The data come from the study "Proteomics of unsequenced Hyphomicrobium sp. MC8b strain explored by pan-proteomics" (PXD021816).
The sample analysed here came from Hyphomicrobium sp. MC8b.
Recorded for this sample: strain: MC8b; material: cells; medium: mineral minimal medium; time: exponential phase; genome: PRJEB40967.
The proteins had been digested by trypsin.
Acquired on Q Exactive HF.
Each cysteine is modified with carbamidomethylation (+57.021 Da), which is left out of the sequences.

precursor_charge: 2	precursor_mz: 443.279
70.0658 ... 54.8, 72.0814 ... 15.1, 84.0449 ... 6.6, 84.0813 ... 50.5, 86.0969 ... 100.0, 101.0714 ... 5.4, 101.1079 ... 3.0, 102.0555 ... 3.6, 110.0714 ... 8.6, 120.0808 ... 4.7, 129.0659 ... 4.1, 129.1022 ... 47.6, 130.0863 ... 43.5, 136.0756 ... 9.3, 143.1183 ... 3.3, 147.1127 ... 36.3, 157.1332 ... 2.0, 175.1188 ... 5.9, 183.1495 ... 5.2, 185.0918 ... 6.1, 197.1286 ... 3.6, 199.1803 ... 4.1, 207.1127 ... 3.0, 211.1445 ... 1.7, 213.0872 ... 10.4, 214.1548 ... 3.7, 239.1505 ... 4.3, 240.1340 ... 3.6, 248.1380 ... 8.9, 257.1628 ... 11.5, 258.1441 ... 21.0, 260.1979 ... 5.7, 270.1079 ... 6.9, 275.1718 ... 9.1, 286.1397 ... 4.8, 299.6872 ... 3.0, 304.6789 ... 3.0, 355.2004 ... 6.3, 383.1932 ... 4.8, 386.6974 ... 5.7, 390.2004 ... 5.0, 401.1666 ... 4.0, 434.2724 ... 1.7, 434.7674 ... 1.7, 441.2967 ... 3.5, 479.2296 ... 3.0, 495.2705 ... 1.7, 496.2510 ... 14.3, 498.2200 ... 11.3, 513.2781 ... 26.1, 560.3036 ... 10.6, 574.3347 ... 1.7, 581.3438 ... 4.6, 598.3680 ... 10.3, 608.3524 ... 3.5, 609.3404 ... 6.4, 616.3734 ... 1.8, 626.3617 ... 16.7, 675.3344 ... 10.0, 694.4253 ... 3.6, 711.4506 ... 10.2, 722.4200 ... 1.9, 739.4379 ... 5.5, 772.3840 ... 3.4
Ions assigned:
- 147.1127: y1 +K
- 260.1979: y2 +L
- 513.2781: b4
- 626.3617: b5 +L
- 129.1022: y1-18
- 130.0863: y1-17
- 495.2705: b4-18
- 496.2510: b4-17
- 248.1380: b4-18(2+)
- 608.3524: b5-18
- 609.3404: b5-17
- 304.6789: b5-18(2+)
- 722.4200: b6-17
- 101.0714: a1
- 214.1548: a2
- 598.3680: a5
- 434.2724: parent-18(2+)
- 434.7674: parent-17(2+)
- 84.0449: immonium Q-17
- 84.0813: immonium K-17
- 86.0969: immonium L/I
- 101.1079: immonium K
What it could be: {"QIRDLLK": "95%"}
Modifications: none
Calculated mass: 884.5444 Da
Intensity explained: 57%
Backbone bonds with an ion: 3 of 6
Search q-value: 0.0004
Precursor neutral mass: 884.543 Da